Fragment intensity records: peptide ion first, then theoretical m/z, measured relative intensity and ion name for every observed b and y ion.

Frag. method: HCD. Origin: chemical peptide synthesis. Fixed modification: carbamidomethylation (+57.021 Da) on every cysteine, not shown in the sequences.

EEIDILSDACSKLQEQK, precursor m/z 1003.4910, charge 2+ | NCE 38
147.113	90	y1
259.092	999	b2
275.171	107	y2
372.177	199	b3
404.214	103	y3
487.203	648	b4
532.273	187	y4
546.279	19	y9++
600.288	174	b5
645.357	321	y5
647.309	54	y11++
703.851	22	y12++
713.372	14	b6
773.452	140	y6
860.484	152	y7
986.468	14	b9
1020.514	160	y8
1091.551	198	y9
1206.578	129	y10
1293.610	371	y11
1406.694	219	y12
1519.778	18	y13
1634.805	17	y14

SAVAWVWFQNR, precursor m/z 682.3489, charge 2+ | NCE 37
159.076	403	b2
175.119	215	y1
258.145	693	b3
289.162	93	y2
329.182	270	b4
417.220	144	y3
515.261	84	b5
564.289	371	y4
614.330	33	b6
750.368	999	y5
800.409	4	b7
849.437	692	y6
1035.516	474	y7
1106.553	341	y8
1205.621	30	y9

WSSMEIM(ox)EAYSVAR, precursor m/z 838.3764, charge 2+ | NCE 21
175.119	286	y1
246.156	415	y2
274.119	284	b2
345.224	157	y3
361.151	119	b3
432.257	553	y4
492.191	78	b4
592.784	59	y10++
595.320	508	y5
621.234	402	b5
658.305	138	y11++
666.357	321	y6
734.318	313	b6
745.337	87	y13++
795.400	473	y7
881.353	162	b7
942.435	999	y8
1010.396	112	b8
1055.519	744	y9
1081.433	163	b9
1184.562	470	y10
1244.496	158	b10
1315.602	196	y11
1489.666	136	y13

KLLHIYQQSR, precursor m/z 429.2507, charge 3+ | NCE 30
175.119	122	y1
195.608	4	y3++
242.186	16	b2
246.668	115	b4++
259.638	20	y4++
262.151	168	y2
303.210	61	b5++
341.169	96	y5++
355.270	40	b3
384.742	66	b6++
390.210	465	y3
397.711	54	y6++
448.771	37	b7++
466.241	737	y7++
492.329	600	b4
518.268	849	y4
522.783	251	y8++
579.325	379	y9++
605.413	121	b5
681.331	999	y5
768.477	22	b6
794.416	323	y6
896.535	5	b7
931.474	60	y7
1044.558	4	y8

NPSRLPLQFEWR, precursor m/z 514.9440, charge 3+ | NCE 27
175.119	77	y1
212.103	68	b2
284.664	47	b5++
319.158	141	y4++
333.190	97	b6++
361.198	338	y2
383.188	83	y5++
389.732	77	b7++
453.761	56	b8++
455.236	33	b4
488.256	80	y7++
490.241	303	y3
568.320	110	b5
622.849	139	y9++
637.309	999	y4
666.365	593	y10++
714.891	495	y11++
765.368	547	y5
778.457	120	b7
878.452	72	y6
906.516	38	b8
975.505	17	y7

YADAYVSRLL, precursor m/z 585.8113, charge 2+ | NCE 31
132.102	18	y1
235.108	393	b2
245.186	23	y2
350.135	609	b3
375.729	12	y6++
401.287	51	y3
421.172	132	b4
463.722	14	b8++
488.319	401	y4
584.235	26	b5
587.388	672	y5
750.451	708	y6
821.488	494	y7
926.437	28	b8
936.515	999	y8
1007.552	322	y9

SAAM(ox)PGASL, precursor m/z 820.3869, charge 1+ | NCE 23
159.076	2	b2
230.114	18	b3
347.193	2	y4
377.149	98	b4
444.245	999	y5
474.202	10	b5
531.223	41	b6
591.281	85	y6
602.260	238	b7
662.318	46	y7
689.292	147	b8
733.355	2	y8

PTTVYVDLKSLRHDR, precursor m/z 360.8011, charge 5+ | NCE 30
175.119	350	y1
199.108	91	b2
214.106	3	y3++
261.812	5	y6+++
290.146	21	y2
292.157	11	y4++
300.155	171	b3
304.510	7	y7+++
342.205	178	y8+++
348.699	18	y5++
380.548	167	y9+++
392.215	321	y6++
399.224	108	b4
413.570	230	y10+++
427.205	54	y3
456.262	392	y7++
467.925	52	y11+++
504.284	60	b13+++
509.284	3	b9++
512.804	487	y8++
552.800	11	b10++
568.313	3	y14+++
570.318	999	y9++
619.852	187	y10++
696.390	3	y5
783.422	3	y6

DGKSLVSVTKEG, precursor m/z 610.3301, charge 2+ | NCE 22
173.056	6	b2
205.082	77	y2
301.151	124	b3
333.177	159	y3
388.183	93	b4
434.225	207	y4
444.245	11	b9++
501.267	154	b5
508.293	120	b10++
524.306	150	y10++
533.293	69	y5
552.817	709	y11++
572.814	999	b11++
600.335	365	b6
620.325	439	y6
687.367	58	b7
719.393	215	y7
786.436	146	b8
832.477	89	y8
887.483	149	b9
919.509	272	y9
1015.578	115	b10

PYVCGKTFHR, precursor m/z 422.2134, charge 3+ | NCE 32
175.119	999	y1
261.123	143	b2
312.178	95	y2
373.209	33	y6++
453.224	397	y7++
459.246	155	y3
502.758	188	y8++
560.294	349	y4
584.290	122	y9++
688.389	47	y5
745.410	232	y6
905.441	213	y7